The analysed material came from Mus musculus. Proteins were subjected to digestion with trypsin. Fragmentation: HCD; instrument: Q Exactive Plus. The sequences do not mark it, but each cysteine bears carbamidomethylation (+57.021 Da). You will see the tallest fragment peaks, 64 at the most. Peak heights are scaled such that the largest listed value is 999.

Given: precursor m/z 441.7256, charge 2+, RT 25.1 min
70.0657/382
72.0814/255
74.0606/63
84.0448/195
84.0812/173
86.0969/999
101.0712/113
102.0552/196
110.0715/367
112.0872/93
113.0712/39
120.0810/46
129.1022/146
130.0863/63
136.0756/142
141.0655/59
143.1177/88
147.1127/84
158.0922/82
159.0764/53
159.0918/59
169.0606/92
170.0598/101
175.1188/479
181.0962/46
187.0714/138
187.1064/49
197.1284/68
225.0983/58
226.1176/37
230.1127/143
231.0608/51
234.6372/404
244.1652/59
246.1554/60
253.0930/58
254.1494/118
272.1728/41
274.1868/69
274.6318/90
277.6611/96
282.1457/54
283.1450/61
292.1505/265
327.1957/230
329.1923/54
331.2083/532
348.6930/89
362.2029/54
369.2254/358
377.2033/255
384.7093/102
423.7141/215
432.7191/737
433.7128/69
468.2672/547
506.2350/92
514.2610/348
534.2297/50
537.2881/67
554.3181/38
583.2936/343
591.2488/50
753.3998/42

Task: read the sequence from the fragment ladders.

With m/z 441.7256 and charge 2+, the precursor has a neutral mass of 881.437 Da.

Start at 19.018 (water plus a proton) and follow the y series from the C-terminus:
y1 175.1188: +156.1010 = R
y2 274.1868: +99.0680 = V
y3 331.2083: +57.0215 = G
y4 468.2672: +137.0589 = H
y5 583.2936: +115.0264 = D
y7 753.3998: +170.1062 = perhaps A + V, or G + L/I (order unknown)
From the last y ion to the intact peptide (MH+): 129.04 = E

The steps fix E<gap 170.1062>DHGVR, where a mass stands for residues that they leave open.

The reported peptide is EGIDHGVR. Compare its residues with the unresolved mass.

Gap 170.1062 -> GI (170.106)
Its calculated mass is 881.436 Da, and the precursor gives 881.437.

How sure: 0.99
Fragment ions:
175.1188	y1 +R
274.1868	y2 +V
331.2083	y3 +G
468.2672	y4 +H
234.6372	y4++
583.2936	y5 +D
292.1505	y5++
348.6930	y6++ +I
753.3998	y7 +G
377.2033	y7++
187.0714	b2 +EG
158.0922	y1-NH3
283.1450	y5-H2O++
169.0606	b2-H2O
282.1457	b3-H2O
534.2297	b5-H2O
591.2488	b6-H2O
102.0552	a1
159.0764	a2
432.7191	precursor-H2O++
225.0983	internal-DH-CO
253.0930	internal-DH
72.0814	immonium V
84.0448	immonium E-H2O
86.0969	immonium L/I
110.0715	immonium H
112.0872	immonium R-NH3